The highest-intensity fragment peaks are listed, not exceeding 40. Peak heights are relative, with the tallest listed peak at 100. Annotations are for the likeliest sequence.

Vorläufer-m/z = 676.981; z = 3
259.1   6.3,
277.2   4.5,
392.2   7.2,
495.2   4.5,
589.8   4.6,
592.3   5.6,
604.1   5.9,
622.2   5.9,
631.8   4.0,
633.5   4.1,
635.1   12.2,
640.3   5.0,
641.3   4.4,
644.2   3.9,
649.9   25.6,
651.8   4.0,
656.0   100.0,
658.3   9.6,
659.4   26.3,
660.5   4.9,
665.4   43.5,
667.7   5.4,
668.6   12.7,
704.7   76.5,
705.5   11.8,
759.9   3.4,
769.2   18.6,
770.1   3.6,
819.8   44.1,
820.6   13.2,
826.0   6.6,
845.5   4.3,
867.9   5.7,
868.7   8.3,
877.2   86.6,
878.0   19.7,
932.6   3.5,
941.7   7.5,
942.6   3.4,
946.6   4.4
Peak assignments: y5 = 592.3; y11 2+ = 656.0; y12 2+ = 704.7; y13 2+ = 769.2; y14 2+ = 819.8; y15 2+ = 877.2; y16 2+ = 941.7; b2 = 277.2; b3 = 392.2; b5 = 622.2; b2-H2O = 259.1
Top hit: M[+15.9949]EDTEPFSEELLAAM[+15.9949]KR
Estimated confidence: high
Other candidates: -
Molecular formula: C85H137N21O32S2; Calculated mass: 2027.9180 Da; Explained intensity: 57%; Backbone bonds with an ion: 7 of 16; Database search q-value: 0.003; Species: Magallana gigas; Measured neutral mass: 2027.921 Da; Stretches of unproven order: F7-L12, A13-R17

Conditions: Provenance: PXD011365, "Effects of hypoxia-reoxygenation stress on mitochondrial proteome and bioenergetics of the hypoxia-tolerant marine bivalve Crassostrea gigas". The sample was obtained from Magallana gigas. Sample details: material: gill mitochondria. The digest was prepared with trypsin. The method of fragmentation was CID. Fragment masses are of low resolution, good to about 0.5 m/z.